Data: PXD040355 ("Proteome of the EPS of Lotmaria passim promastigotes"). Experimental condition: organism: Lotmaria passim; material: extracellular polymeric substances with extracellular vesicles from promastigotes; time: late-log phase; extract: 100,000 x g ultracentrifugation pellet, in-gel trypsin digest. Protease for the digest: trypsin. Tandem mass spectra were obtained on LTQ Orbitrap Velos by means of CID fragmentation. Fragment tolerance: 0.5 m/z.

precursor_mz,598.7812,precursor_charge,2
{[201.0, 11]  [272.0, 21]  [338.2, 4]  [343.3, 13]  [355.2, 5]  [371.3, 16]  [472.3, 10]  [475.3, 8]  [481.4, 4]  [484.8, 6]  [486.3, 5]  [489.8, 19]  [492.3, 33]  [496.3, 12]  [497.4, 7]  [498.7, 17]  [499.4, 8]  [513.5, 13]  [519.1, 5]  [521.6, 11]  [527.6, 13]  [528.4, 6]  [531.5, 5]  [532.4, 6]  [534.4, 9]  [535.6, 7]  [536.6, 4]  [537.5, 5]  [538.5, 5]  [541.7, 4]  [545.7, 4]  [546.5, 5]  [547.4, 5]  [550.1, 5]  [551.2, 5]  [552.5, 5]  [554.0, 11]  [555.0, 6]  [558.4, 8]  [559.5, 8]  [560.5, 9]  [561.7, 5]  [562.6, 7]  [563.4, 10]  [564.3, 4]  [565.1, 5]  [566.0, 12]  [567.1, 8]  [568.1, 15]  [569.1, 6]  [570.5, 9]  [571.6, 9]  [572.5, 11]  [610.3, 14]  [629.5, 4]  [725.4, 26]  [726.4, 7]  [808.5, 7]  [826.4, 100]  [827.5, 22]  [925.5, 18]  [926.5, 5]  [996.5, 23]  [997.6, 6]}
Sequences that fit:
#1 AEAVTDNGTYR, very high
Backbone bonds with an ion: 8 of 10 | Precursor neutral mass: 1195.548 Da
Peak labels: y_2 = 338.2, y_4 = 496.3, y_5 = 610.3, y_6 = 725.4, y_7 = 826.4, y_8 = 925.5, y_9 = 996.5, y_10++ = 563.4, b_2 = 201.0, b_3 = 272.0, b_4 = 371.3, b_5 = 472.3, y_7-H2O = 808.5, y_9-H2O++ = 489.8, a_4 = 343.3, y_6 13C = 726.4, y_7 13C = 827.5, y_8 13C = 926.5, y_9 13C = 997.6